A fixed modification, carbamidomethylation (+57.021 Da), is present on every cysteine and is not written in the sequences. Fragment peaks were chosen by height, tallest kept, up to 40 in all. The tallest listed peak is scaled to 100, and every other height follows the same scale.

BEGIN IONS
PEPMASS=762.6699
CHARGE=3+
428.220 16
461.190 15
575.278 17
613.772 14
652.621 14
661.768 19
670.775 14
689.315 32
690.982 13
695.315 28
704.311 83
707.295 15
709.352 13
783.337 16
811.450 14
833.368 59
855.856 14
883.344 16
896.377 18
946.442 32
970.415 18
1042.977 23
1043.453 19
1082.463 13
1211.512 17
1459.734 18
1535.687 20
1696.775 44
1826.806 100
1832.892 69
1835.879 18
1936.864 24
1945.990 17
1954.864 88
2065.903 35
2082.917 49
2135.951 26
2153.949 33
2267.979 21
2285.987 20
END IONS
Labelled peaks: {"1826.806": "y15", "1954.864": "y16", "946.442": "b8", "695.315": "b12²⁺", "1936.864": "y16-H2O", "833.368": "b14-H2O²⁺"}
Top hit: MTVQNDKEVENTFM[Oxidation]DPEDK [60%]

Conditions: Sample origin: Mus musculus. The study asks how loss of the transmembrane protein TMEM232 causes immotile, malformed sperm and male infertility in mice. Sperm from caudal epididymides of three Tmem232 knockout and three wild-type adult mice were compared by TMT-labelled quantitative proteomics. Sample conditions: material: sperm from caudal epididymis; time: 8 weeks old; multiplexed genotypes: Tmem232 knockout and wild type. Proteolysis: trypsin. What were the spectra measured on? timsTOF Pro. The software merged each recognised isotope cluster into one peak at charge 1.